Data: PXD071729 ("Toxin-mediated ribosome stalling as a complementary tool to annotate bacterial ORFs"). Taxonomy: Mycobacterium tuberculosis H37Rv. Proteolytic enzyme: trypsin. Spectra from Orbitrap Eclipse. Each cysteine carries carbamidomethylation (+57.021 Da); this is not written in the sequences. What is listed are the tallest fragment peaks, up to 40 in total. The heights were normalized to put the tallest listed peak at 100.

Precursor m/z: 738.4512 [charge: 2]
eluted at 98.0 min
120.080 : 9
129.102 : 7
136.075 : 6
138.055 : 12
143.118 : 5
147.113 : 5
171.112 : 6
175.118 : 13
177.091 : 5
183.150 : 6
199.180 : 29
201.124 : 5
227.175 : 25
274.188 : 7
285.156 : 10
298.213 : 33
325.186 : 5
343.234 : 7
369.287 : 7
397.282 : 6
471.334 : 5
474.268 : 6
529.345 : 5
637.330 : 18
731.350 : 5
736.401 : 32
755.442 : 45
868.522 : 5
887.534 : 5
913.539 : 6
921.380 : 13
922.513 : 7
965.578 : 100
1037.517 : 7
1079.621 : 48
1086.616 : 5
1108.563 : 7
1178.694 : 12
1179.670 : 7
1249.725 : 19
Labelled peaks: 175.118 is y1 +R | 529.345 is y5 | 755.442 is y7 +PE | 868.522 is y8 +L | 965.578 is y9 +P | 1079.621 is y10 +N | 1178.694 is y11 +V | 1249.725 is y12 +A | 227.175 is b2 +II | 298.213 is b3 +A | 397.282 is b4 +V | 199.180 is a2 | 369.287 is a4 | 143.118 is int(AV-28) | 171.112 is int(AV) | 285.156 is int(AVN) | 325.186 is int(NPL)
Peptide: IIAVNPLPEAGLIR
Confidence in the match: very high, 99%
PTMs: none
Chemical formula: C68H118N18O18
Monoisotopic mass: 1474.8871 Da
Error: +0.5 ppm
Bond coverage: 8 of 13
Source protein: Uncharacterized oxidoreductase Rv2900c (Rv2900c, P9WJP9)
Order taken from the database: P8-E9, A10-I13